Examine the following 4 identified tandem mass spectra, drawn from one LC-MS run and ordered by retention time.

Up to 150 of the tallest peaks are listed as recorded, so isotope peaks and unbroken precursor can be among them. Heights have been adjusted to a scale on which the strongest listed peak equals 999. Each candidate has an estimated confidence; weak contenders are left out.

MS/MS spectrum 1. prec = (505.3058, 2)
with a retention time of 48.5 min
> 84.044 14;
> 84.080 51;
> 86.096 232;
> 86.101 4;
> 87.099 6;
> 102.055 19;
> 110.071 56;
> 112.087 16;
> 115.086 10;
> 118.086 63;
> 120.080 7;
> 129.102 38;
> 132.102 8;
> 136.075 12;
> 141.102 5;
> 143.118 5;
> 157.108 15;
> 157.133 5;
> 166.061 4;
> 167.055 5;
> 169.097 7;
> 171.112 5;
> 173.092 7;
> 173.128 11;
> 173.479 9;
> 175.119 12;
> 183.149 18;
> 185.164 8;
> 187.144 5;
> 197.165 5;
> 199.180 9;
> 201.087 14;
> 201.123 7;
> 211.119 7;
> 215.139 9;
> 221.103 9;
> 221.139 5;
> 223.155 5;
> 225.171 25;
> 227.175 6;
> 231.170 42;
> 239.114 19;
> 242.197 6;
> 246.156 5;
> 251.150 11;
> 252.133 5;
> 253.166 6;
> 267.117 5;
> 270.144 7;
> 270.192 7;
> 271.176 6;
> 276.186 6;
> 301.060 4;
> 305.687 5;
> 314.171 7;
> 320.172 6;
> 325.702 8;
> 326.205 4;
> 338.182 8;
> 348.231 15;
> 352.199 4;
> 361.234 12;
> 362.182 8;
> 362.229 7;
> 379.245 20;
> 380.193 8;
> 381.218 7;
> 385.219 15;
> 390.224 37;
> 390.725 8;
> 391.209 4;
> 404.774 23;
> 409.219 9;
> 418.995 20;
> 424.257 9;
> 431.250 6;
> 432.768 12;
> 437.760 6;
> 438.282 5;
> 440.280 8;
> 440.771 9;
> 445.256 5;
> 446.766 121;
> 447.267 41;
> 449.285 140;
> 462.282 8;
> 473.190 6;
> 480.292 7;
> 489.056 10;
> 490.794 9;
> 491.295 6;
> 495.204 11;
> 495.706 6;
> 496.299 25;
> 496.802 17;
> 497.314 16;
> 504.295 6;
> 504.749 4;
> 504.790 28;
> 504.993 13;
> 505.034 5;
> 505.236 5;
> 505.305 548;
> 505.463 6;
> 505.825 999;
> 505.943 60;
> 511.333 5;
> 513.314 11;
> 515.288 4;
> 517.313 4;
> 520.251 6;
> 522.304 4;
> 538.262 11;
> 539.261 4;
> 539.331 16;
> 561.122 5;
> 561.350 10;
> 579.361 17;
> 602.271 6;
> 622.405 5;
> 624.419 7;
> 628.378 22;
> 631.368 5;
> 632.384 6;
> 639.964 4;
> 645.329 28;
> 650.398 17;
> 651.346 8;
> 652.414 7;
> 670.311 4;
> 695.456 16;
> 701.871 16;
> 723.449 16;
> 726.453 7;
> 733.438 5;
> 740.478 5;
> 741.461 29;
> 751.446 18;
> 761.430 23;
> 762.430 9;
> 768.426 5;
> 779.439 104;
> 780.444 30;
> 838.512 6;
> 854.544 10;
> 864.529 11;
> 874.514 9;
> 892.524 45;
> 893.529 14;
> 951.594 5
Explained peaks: 118.086 = y1 +V | 231.170 = y2 +L | 431.250 = y4 +AE | 631.368 = y6 +TV | 768.426 = y7 +H | 379.245 = b3 +KIH | 480.292 = b4 +T | 579.361 = b5 +V | 650.398 = b6 +A | 325.702 = b6++ | 779.439 = b7 +E | 390.224 = b7++ | 892.524 = b8 +L | 446.766 = b8++ | 361.234 = b3-H2O | 462.282 = b4-H2O | 561.350 = b5-H2O | 632.384 = b6-H2O | 761.430 = b7-H2O | 381.218 = b7-H2O++ | 874.514 = b8-H2O | 437.760 = b8-H2O++ | 622.405 = a6 | 751.446 = a7 | 864.529 = a8 | 496.299 = parent-H2O++ | 505.305 = parent++ | 143.118 = internal VA-CO | 171.112 = internal VA | 173.092 = internal AE-CO | 173.128 = internal TV-CO | 201.087 = internal AE | 201.123 = internal TV | 211.119 = internal HT-CO | 221.103 = internal HT-H2O | 223.155 = internal IH-CO | 239.114 = internal HT | 251.150 = internal IH | 314.171 = internal AEL | 320.172 = internal HTV-H2O | 338.182 = internal HTV | 352.199 = internal IHT | 409.219 = internal HTVA | 84.044 = immonium E-H2O | 84.080 = immonium K-NH3 | 86.096 = immonium L/I | 102.055 = immonium E | 110.071 = immonium H | 87.099 = immonium L/I iso1 | 326.205 = b6++ iso1 | 390.725 = b7++ iso1 | 447.267 = b8++ iso1 | 496.802 = parent-H2O++ iso1 | 762.430 = b7-H2O iso1 | 780.444 = b7 iso1 | 893.529 = b8 iso1
Peptide call: KIHTVAELV (99%)
Looks chimeric with: RLPATIARI, charge 2, m/z 505.83; its peaks: 132.102 = y1 | 270.192 = b2 | 438.282 = b4 | 539.331 = b5 | 652.414 = b6 | 723.449 = b7 | 741.461 = y7 | 854.544 = y8

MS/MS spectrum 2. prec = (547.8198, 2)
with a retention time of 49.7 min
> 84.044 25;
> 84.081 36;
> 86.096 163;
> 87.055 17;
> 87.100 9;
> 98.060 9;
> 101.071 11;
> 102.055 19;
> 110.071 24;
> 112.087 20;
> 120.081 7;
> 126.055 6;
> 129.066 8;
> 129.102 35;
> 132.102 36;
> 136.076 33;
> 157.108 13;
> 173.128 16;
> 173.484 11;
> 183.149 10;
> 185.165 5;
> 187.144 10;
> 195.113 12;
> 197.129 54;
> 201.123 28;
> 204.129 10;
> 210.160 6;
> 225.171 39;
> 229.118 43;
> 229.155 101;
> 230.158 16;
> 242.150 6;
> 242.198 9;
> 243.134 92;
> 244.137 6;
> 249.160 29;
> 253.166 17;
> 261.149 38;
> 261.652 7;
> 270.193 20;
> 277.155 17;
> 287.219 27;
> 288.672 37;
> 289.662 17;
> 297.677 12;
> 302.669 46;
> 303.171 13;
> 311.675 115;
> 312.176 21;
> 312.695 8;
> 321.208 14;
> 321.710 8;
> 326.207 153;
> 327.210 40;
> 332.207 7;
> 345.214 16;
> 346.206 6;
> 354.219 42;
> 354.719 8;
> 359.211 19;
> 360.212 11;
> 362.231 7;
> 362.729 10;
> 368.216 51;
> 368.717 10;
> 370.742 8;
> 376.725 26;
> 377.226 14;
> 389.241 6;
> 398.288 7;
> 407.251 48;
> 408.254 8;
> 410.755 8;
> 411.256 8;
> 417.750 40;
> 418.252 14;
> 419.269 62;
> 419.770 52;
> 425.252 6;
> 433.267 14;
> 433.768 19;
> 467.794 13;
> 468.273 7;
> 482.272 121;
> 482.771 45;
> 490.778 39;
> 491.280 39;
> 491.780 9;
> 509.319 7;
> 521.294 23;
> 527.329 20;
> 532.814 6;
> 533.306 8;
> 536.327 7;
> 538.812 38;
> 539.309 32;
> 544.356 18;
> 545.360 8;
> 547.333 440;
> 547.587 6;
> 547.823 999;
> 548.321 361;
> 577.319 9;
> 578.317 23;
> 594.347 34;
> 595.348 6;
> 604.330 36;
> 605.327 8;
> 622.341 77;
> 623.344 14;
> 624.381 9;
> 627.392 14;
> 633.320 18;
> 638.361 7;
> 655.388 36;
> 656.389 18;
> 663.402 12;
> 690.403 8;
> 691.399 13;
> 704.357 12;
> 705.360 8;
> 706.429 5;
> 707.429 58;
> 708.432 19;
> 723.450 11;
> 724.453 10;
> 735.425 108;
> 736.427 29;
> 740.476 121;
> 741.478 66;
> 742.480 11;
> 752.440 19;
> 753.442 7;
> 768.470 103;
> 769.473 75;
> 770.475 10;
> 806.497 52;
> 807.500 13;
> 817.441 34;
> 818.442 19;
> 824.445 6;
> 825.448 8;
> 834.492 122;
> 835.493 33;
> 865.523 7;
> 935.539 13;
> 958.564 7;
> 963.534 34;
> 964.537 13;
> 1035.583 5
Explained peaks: 132.102 = y1 +I | 825.448 = y7 | 270.193 = b2 +RL | 407.251 = b3 +H | 521.294 = b4 +N | 622.341 = b5 +T | 311.675 = b5++ | 735.425 = b6 +I | 368.216 = b6++ | 834.492 = b7 +V | 417.750 = b7++ | 963.534 = b8 +E | 482.272 = b8++ | 243.134 = y2-H2O | 253.166 = b2-NH3 | 389.241 = b3-H2O | 604.330 = b5-H2O | 302.669 = b5-H2O++ | 359.211 = b6-H2O++ | 242.198 = a2 | 594.347 = a5 | 707.429 = a6 | 806.497 = a7 | 935.539 = a8 | 538.812 = parent-H2O++ | 547.823 = parent++ | 201.123 = internal VE-CO | 229.118 = internal VE | 84.044 = immonium E-H2O | 86.096 = immonium L/I | 87.055 = immonium N | 102.055 = immonium E | 110.071 = immonium H | 112.087 = immonium R-NH3 | 87.100 = immonium L/I iso1 | 244.137 = y2-H2O iso1 | 303.171 = b5-H2O++ iso1 | 312.176 = b5++ iso1 | 368.717 = b6++ iso1 | 408.254 = b3 iso1 | 418.252 = b7++ iso1 | 482.771 = b8++ iso1 | 539.309 = parent-H2O++ iso1 | 548.321 = parent++ iso1 | 595.348 = a5 iso1 | 623.344 = b5 iso1 | 708.432 = a6 iso1 | 736.427 = b6 iso1 | 807.500 = a7 iso1 | 835.493 = b7 iso1 | 964.537 = b8 iso1
Peptide call: RLHNTIVEI (99%)

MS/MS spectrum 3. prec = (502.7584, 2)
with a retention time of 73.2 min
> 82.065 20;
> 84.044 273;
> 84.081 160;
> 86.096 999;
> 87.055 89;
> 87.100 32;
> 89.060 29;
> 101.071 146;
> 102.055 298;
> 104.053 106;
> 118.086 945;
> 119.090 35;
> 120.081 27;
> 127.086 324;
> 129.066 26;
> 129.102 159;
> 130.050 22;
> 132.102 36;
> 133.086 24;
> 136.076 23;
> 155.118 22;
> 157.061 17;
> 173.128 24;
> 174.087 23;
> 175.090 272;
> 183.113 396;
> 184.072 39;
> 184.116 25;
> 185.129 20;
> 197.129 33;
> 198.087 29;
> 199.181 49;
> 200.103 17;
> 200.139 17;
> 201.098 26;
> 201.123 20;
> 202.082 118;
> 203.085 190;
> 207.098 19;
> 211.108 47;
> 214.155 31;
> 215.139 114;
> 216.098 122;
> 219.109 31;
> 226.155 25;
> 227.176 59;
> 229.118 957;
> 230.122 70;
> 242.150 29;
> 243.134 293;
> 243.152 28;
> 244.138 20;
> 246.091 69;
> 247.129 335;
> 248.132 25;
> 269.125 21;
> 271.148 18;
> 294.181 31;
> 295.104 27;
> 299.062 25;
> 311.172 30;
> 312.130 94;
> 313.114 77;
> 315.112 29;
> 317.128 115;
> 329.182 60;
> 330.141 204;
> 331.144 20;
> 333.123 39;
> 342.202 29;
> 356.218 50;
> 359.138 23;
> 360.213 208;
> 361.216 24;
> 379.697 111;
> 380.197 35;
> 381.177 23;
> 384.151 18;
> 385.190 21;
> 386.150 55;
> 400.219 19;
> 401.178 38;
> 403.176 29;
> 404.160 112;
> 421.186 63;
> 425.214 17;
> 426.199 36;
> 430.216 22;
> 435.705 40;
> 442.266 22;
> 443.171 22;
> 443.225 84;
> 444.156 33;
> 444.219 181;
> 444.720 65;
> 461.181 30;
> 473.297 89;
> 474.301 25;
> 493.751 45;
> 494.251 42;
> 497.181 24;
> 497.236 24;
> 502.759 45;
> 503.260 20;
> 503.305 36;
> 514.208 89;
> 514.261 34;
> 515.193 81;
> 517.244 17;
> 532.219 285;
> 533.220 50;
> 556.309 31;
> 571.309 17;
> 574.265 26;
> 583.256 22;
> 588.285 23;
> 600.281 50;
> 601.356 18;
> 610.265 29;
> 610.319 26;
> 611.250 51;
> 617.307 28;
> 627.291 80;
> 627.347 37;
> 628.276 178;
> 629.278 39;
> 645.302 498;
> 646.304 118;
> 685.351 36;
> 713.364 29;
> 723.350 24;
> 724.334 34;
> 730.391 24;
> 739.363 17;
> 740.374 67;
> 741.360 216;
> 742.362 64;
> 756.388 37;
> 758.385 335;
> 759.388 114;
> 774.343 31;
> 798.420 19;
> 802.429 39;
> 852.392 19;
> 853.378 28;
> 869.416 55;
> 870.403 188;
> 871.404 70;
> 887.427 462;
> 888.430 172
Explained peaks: 118.086 = y1 +V | 247.129 = y2 +E | 360.213 = y3 +L | 473.297 = y4 +I | 601.356 = y5 +Q | 802.429 = y7 +NS | 203.085 = b2 +AM | 317.128 = b3 +N | 404.160 = b4 +S | 532.219 = b5 +Q | 645.302 = b6 +I | 758.385 = b7 +L | 887.427 = b8 +E | 229.118 = y2-H2O | 342.202 = y3-H2O | 386.150 = b4-H2O | 514.208 = b5-H2O | 515.193 = b5-NH3 | 627.291 = b6-H2O | 628.276 = b6-NH3 | 740.374 = b7-H2O | 741.360 = b7-NH3 | 869.416 = b8-H2O | 870.403 = b8-NH3 | 175.090 = a2 | 617.307 = a6 | 730.391 = a7 | 493.751 = parent-H2O++ | 502.759 = parent++ | 174.087 = internal NS-CO | 184.072 = internal NS-H2O | 198.087 = internal SQ-H2O | 199.181 = internal IL-CO | 202.082 = internal NS | 214.155 = internal QI-CO | 215.139 = internal LE-CO | 216.098 = internal SQ | 227.176 = internal IL | 242.150 = internal QI | 243.134 = internal LE | 246.091 = internal MN | 311.172 = internal SQI-H2O | 312.130 = internal NSQ-H2O | 315.112 = internal MNS-H2O | 329.182 = internal SQI | 330.141 = internal NSQ | 333.123 = internal MNS | 356.218 = internal ILE | 442.266 = internal SQIL | 443.225 = internal NSQI | 461.181 = internal MNSQ | 84.044 = immonium E-H2O | 86.096 = immonium L/I | 87.055 = immonium N | 101.071 = immonium Q | 102.055 = immonium E | 104.053 = immonium M | 87.100 = immonium L/I iso1 | 119.090 = y1 iso1 | 230.122 = y2-H2O iso1 | 244.138 = internal LE iso1 | 248.132 = y2 iso1 | 331.144 = internal NSQ iso1 | 361.216 = y3 iso1 | 474.301 = y4 iso1 | 494.251 = parent-H2O++ iso1 | 503.260 = parent++ iso1 | 533.220 = b5 iso1 | 629.278 = b6-NH3 iso1 | 646.304 = b6 iso1 | 742.362 = b7-NH3 iso1 | 759.388 = b7 iso1 | 871.404 = b8-NH3 iso1 | 888.430 = b8 iso1
Peptide call: AMNSQILEV (99%)

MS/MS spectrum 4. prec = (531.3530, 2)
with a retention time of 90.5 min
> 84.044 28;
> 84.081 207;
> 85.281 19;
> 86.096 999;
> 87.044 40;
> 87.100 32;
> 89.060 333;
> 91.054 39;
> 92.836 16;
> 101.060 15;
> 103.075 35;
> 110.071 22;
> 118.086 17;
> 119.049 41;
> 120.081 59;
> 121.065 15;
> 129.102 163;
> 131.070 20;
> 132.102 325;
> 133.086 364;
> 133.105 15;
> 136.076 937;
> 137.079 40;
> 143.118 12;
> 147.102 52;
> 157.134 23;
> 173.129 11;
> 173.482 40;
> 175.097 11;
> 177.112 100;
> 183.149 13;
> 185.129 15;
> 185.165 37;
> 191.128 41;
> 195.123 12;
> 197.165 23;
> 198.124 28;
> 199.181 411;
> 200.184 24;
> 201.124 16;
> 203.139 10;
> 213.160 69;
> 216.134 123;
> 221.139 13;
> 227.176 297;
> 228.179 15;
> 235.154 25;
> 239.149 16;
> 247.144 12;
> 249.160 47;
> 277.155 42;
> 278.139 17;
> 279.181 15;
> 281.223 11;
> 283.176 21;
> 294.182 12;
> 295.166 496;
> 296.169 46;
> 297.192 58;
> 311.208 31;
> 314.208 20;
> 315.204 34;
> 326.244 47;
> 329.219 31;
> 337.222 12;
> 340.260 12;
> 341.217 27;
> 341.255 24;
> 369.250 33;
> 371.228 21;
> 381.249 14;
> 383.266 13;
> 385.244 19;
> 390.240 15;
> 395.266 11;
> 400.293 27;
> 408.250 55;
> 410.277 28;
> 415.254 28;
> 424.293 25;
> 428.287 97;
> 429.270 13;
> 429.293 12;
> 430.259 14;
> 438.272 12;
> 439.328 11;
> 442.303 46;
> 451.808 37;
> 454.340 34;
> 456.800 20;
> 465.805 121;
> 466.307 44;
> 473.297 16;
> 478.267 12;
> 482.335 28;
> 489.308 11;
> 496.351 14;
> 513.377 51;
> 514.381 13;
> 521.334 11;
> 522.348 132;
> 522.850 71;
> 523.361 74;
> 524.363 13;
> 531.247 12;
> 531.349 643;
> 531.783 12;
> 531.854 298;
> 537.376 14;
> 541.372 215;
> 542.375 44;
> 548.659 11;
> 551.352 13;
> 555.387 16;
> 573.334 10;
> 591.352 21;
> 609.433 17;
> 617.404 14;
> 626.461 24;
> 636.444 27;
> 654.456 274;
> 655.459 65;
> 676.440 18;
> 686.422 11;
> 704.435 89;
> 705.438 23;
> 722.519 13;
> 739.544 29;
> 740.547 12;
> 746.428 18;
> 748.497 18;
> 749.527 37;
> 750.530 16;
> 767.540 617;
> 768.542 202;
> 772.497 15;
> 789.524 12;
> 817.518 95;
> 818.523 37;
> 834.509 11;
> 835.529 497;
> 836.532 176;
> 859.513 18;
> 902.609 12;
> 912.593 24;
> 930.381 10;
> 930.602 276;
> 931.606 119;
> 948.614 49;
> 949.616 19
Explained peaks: 132.102 = y1 +L | 295.166 = y2 +Y | 408.250 = y3 +I | 521.334 = y4 +L | 748.497 = y6 +KV | 835.529 = y7 +S | 948.614 = y8 +L | 227.176 = b2 +LL | 314.208 = b3 +S | 442.303 = b4 +K | 541.372 = b5 +V | 654.456 = b6 +L | 767.540 = b7 +I | 930.602 = b8 +Y | 465.805 = b8++ | 277.155 = y2-H2O | 390.240 = y3-H2O | 817.518 = y7-H2O | 424.293 = b4-H2O | 523.361 = b5-H2O | 636.444 = b6-H2O | 749.527 = b7-H2O | 912.593 = b8-H2O | 456.800 = b8-H2O++ | 199.181 = a2 | 513.377 = a5 | 626.461 = a6 | 739.544 = a7 | 902.609 = a8 | 522.348 = parent-H2O++ | 531.349 = parent++ | 173.129 = internal LS-CO | 185.165 = internal VL-CO | 198.124 = internal SK-H2O | 201.124 = internal LS | 213.160 = internal VL | 216.134 = internal SK | 297.192 = internal SKV-H2O | 311.208 = internal LSK-H2O | 315.204 = internal SKV | 326.244 = internal VLI | 329.219 = internal LSK | 341.255 = internal KVL | 428.287 = internal LSKV | 454.340 = internal KVLI | 489.308 = internal VLIY | 84.081 = immonium K-NH3 | 86.096 = immonium L/I | 136.076 = immonium Y | 87.100 = immonium L/I iso1 | 133.105 = y1 iso1 | 137.079 = immonium Y iso1 | 200.184 = a2 iso1 | 228.179 = b2 iso1 | 296.169 = y2 iso1 | 429.293 = internal LSKV iso1 | 466.307 = b8++ iso1 | 514.381 = a5 iso1 | 522.850 = parent-H2O++ iso1 | 524.363 = b5-H2O iso1 | 531.854 = parent++ iso1 | 542.375 = b5 iso1 | 655.459 = b6 iso1 | 740.547 = a7 iso1 | 750.530 = b7-H2O iso1 | 768.542 = b7 iso1 | 818.523 = y7-H2O iso1 | 836.532 = y7 iso1 | 931.606 = b8 iso1 | 949.616 = y8 iso1
Peptide call: LLSKVLIYL (99%)

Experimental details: The biological source of the sample is Homo sapiens. Measurement was carried out with no protease digestion. Mass spectrometer Orbitrap Fusion, fragmentation HCD.